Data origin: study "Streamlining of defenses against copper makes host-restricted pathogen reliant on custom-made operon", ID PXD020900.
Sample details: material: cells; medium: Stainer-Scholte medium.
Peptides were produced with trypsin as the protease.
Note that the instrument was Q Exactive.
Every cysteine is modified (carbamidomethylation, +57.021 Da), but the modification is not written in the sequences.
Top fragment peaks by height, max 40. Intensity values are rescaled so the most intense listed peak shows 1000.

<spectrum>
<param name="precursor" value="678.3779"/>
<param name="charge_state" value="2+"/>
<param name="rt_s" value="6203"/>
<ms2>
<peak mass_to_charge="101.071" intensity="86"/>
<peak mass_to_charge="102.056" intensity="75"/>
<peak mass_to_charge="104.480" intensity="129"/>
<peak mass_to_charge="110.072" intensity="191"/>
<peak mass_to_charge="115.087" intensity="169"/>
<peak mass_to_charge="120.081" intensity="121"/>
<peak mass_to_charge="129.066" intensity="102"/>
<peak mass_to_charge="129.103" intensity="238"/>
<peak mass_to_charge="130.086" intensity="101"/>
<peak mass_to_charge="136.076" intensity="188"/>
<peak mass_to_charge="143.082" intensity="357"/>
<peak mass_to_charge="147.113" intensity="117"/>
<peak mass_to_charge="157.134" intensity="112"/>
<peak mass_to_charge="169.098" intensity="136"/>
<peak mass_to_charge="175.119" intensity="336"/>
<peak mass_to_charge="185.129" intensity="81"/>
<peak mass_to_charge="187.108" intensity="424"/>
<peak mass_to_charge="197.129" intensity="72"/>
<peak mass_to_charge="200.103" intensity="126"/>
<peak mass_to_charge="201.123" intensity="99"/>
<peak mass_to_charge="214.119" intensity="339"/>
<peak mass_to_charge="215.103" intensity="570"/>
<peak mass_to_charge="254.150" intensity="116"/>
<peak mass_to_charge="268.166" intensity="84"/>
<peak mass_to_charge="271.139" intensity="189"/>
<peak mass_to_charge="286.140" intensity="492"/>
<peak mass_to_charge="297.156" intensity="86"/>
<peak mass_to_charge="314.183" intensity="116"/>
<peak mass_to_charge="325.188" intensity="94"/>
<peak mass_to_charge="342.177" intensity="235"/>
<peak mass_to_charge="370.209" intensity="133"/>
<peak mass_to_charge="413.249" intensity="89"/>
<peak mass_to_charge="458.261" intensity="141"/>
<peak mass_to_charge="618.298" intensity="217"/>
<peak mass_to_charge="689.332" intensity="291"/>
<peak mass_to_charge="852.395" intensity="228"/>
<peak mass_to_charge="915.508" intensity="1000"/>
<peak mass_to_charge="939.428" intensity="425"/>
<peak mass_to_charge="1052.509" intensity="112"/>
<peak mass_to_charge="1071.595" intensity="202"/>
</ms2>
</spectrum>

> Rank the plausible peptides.
* AAAAGVPCELLKR (prob. 99%)

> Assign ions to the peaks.
Imm-E = 102.06, a2 = 115.09, b2 = 143.08, y1 = 175.12, AAG internal = 200.10, b3 = 214.12, GVP internal = 254.15, AAAG internal = 271.14, a5 = 314.18, AGVP internal = 325.19, b5 = 342.18, y7++ = 458.26, y7 = 915.51, y9 = 1071.60